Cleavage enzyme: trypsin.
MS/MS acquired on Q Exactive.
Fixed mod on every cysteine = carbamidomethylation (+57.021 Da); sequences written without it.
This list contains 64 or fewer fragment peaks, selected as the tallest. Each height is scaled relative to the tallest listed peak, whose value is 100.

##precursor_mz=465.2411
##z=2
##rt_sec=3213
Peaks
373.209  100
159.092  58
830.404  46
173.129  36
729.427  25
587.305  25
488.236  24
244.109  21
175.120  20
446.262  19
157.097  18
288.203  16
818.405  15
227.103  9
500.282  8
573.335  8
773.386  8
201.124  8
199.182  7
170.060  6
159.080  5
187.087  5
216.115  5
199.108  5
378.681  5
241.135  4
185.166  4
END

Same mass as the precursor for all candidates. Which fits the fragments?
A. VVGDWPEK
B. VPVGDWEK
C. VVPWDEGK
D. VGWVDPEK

Candidate D, VGWVDPEK. The b and y ion matches total 2 for A, 1 for B, 1 for C and 6 for D.

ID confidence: 0.99
Peaks accounted for:
373.21  y3+
159.09  imm W
830.40  y7+
587.31  y5+
488.24  y4+
244.11  GW internal
157.10  b2+
227.10  PE internal
773.39  y6+
216.12  GW-CO internal
199.11  PE-CO internal
378.68  y6-NH3++